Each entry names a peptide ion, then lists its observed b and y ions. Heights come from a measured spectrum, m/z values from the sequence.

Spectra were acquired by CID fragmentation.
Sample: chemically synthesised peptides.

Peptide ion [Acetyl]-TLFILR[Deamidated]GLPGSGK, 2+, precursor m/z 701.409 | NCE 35
204.134;0.01 (y2)
348.188;0.01 (y4)
386.719;0.05 (y8++)
404.218;0.02 (b3)
443.261;0.11 (y9++)
445.241;1.00 (y5)
517.302;0.04 (b4)
527.818;0.03 (b9++)
556.329;0.13 (b10++)
558.325;0.10 (y6)
573.338;0.17 (y11++)
615.346;0.40 (y7)
628.356;0.04 (b12++)
629.880;0.05 (y12++)
630.386;0.12 (b5)
772.431;0.08 (y8)
787.471;0.07 (b6)
844.493;0.07 (b7)
885.515;0.09 (y9)
957.577;0.23 (b8)
998.599;0.03 (y10)
1054.630;0.02 (b9)
1111.651;0.04 (b10)
1145.668;0.09 (y11)
1198.683;0.02 (b11)
1255.704;0.10 (b12)

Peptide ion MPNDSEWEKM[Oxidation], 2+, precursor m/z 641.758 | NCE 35
229.101;0.04 (b2)
294.148;0.16 (y2)
343.143;0.02 (b3)
423.191;0.12 (y3)
458.170;0.18 (b4)
527.711;0.06 (y8++)
545.202;0.05 (b5)
576.237;1.00 (y9++)
609.270;0.81 (y4)
674.245;0.08 (b6)
738.313;0.05 (y5)
825.345;0.25 (y6)
860.324;0.07 (b7)
940.372;0.11 (y7)
989.367;0.20 (b8)
1054.415;0.18 (y8)
1117.462;0.26 (b9)
1151.467;0.14 (y9)

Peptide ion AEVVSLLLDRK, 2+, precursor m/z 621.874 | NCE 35
201.087;0.16 (b2)
300.155;0.37 (b3)
303.214;0.60 (y2)
379.250;0.02 (y6++)
399.224;0.09 (b4)
418.241;0.22 (y3)
422.766;0.08 (y7++)
472.300;0.30 (y8++)
486.256;0.05 (b5)
521.835;0.74 (y9++)
531.325;0.44 (y4)
586.356;0.10 (y10++)
599.340;0.11 (b6)
644.409;0.55 (y5)
712.424;0.16 (b7)
757.493;0.33 (y6)
825.508;0.09 (b8)
844.525;1.00 (y7)
940.535;0.27 (b9)
943.594;0.37 (y8)
1042.662;0.12 (y9)
1096.636;0.18 (b10)